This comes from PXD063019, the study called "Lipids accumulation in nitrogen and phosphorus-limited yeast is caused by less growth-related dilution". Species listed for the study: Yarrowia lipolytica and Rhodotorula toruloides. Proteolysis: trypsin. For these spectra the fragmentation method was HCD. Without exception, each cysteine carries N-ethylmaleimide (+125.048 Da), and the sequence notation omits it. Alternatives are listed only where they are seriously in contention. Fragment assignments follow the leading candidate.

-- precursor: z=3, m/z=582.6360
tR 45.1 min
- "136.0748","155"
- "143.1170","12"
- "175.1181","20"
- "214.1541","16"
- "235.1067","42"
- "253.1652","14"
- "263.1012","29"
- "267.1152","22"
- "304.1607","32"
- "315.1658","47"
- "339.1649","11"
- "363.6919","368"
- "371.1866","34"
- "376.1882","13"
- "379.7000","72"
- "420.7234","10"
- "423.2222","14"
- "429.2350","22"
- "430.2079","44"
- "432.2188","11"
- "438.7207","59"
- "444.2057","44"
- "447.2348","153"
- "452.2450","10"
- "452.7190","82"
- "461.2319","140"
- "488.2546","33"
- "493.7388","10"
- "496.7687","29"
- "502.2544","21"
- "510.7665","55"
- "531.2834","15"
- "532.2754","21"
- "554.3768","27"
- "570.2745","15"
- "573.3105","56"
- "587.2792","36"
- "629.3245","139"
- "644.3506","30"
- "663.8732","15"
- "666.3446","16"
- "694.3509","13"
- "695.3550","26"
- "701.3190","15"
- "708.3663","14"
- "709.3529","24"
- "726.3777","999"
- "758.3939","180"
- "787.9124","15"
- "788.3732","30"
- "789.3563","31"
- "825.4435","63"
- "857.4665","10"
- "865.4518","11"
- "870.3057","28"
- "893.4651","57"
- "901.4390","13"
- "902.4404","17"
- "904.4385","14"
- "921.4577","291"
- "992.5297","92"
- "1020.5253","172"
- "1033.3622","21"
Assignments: y1 +R = 175.12 | y2 +E = 304.16 | y4 +VE = 532.28 | y5 +P = 629.32 | y5++ = 315.17 | y6 +P = 726.38 | y6++ = 363.69 | y7 +V = 825.44 | b5 = 644.35 | b6 +N = 758.39 | b6++ = 379.70 | b7 +Y = 921.46 | b7++ = 461.23 | b8 +V = 1020.53 | b8++ = 510.77 | y6-H2O = 708.37 | y6-NH3 = 709.35 | b2-NH3 = 253.17 | b6-NH3++ = 371.19 | b7-NH3 = 904.44 | b7-NH3++ = 452.72 | b8-NH3++ = 502.25 | a7 = 893.47 | a8 = 992.53 | int. PPVE = 423.22 | imm(Y) = 136.07
Best hit: LRYPNNYVPPVEER
Confidence in the match: high, 99%
Theoretical neutral mass: 1744.8897 Da | Error: -2.0 ppm | Intensity explained: 76% | Bond coverage: 8 of 13 | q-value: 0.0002 | Measured neutral mass: 1744.886 Da | Order not fixed by the main ion series: L1-N5, V11-E12